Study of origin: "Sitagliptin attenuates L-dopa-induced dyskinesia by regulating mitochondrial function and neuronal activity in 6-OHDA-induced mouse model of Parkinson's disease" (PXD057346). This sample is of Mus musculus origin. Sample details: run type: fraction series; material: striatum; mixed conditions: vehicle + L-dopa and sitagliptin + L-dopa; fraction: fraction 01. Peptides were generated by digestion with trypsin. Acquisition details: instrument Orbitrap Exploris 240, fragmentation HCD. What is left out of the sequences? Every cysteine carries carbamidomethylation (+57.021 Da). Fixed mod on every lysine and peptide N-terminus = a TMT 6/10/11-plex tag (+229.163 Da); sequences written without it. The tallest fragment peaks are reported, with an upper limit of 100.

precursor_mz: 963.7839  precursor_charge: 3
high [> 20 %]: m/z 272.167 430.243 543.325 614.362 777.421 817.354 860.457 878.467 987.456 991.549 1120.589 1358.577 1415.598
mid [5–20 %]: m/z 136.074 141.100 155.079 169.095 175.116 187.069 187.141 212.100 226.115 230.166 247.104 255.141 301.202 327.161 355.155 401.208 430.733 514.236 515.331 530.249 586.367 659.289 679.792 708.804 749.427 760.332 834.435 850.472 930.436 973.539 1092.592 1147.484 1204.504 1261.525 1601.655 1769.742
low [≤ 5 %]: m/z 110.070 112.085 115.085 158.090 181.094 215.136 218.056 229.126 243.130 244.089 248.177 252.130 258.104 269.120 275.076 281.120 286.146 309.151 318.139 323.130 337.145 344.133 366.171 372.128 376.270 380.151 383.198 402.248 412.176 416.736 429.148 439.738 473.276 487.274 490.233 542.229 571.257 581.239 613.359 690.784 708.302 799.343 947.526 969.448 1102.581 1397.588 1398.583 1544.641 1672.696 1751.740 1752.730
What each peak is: 175.116: y1 +R; 272.167: y2 +P; 401.208: y3 +E; 530.249: y4 +E; 659.289: y5 +E; 760.332: y6 +T; 817.354: y7 +G; 930.436: y8 +L; 987.456: y9 +G; 1147.484: y10 +C; 1204.504: y11 +G; 1261.525: y12 +G; 1358.577: y13 +P; 679.792: y13^2; 1415.598: y14 +G; 708.302: y14^2; 1544.641: y15 +E; 1601.655: y16 +G; 1672.696: y17 +A; 1769.742: y18 +P; 301.202: b1 +A; 430.243: b2 +E; 543.325: b3 +L; 614.362: b4 +A; 777.421: b5 +Y; 878.467: b6 +T; 991.549: b7 +L; 1120.589: b8 +E; 158.090: y1-17; 255.141: y2-17; 383.198: y3-18; 799.343: y7-18; 969.448: y9-18; 1397.588: y14-18; 1398.583: y14-17; 1751.740: y18-18; 1752.730: y18-17; 860.457: b6-18; 973.539: b7-18; 1102.581: b8-18; 402.248: a2; 515.331: a3; 586.367: a4; 749.427: a5; 850.472: a6; 1092.592: a8; 141.100: PA-28 internal; 155.079: GP internal; 169.095: PA internal; 187.069: GE internal; 187.141: TL-28 internal; 212.100: GPG internal; 215.136: TL internal; 218.056: GC internal; 226.115: PAG internal; 243.130: EL internal; 244.089: GEG internal; 258.104: AGE internal; 269.120: GPGG internal; 275.076: GGC internal; 355.155: EPAG internal; 372.128: PGGC internal; 412.176: PAGEG internal; 429.148: PGGCG internal; 542.229: PGGCGL internal; 112.085: R-17 immonium; 136.074: Y immonium; 230.166: tag ion; 708.804: y14^2 13C
Leading candidate: AELAYTLEPAGEGPGGCGLGTEEEPR (99%)
PTMs: only the fixed ones
Elemental formula: C120[13C]4H194N31[15N]O45S
Theoretical neutral mass: 2888.3701 Da
Cleavages seen: 25 of 25
From protein: Transmembrane protein 132A (Tmem132a, Q922P8)
Residues: 199-224
Taxon: Mus musculus
Precursor neutral mass: 2888.330 Da